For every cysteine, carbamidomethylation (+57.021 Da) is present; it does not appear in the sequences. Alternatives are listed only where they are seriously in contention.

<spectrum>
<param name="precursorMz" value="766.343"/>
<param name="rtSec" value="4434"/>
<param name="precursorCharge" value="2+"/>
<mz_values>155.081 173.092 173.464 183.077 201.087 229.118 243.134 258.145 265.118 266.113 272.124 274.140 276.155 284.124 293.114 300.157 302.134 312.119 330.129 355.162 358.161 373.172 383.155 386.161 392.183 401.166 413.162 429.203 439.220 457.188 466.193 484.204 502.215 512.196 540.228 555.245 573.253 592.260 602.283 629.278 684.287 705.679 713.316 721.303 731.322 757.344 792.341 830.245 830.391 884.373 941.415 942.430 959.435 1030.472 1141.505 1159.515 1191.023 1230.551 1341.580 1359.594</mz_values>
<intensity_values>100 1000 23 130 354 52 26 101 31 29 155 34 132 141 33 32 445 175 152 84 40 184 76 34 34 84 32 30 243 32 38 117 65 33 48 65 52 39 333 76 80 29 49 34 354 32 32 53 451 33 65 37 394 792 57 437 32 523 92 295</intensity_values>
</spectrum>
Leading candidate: TAEAEAEVEYYEK
Match confidence: 0.99
PTMs: none; Molecular formula: C67H98N14O27; Theoretical neutral mass: 1530.6726 Da; Bond coverage: 10 of 12; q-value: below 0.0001; From protein: Isoleucine--tRNA ligase (ileS, O66651); Protein positions: 198-210; Organism: Aquifex aeolicus; Order not shown by the fragments: T1-A2, E12-K13
Peaks accounted for: 155.081 is b2-H2O, 173.092 is b2, 183.077 is internal AE-H2O, 201.087 is internal AE, 229.118 is internal EV, 258.145 is y2-H2O, 265.118 is internal EY-CO, 272.124 is internal AEA, 274.140 is a3, 276.155 is y2, 284.124 is b3-H2O, 293.114 is internal EY, 300.157 is internal AEV, 302.134 is b3, 312.119 is internal EAE-H2O, 330.129 is internal EAE, 355.162 is b4-H2O, 358.161 is internal EVE, 373.172 is b4, 392.183 is internal VEY, 401.166 is internal AEAE, 439.220 is y3, 484.204 is b5-H2O, 502.215 is b5, 555.245 is b6-H2O, 573.253 is b6, 602.283 is y4, 684.287 is b7-H2O, 713.316 is y5-H2O, 731.322 is y5, 757.344 is prec-H2O++, 830.391 is y6, 959.435 is y7, 1030.472 is y8, 1141.505 is y9-H2O, 1159.515 is y9, 1230.551 is y10, 1341.580 is y11-H2O, 1359.594 is y11

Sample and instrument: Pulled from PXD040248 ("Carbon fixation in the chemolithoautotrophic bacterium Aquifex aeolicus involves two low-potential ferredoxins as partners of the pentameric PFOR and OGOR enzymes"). In terms of species, the sample is from Aquifex aeolicus. Experimental condition: strain: VF5; material: cells; medium: SME mineral medium with thiosulfate under H2/CO2; time: late exponential phase; extract: total protein extract (5% SDS), S-Trap digestion. For digestion, trypsin was used. Acquisition details: instrument Q Exactive, fragmentation HCD.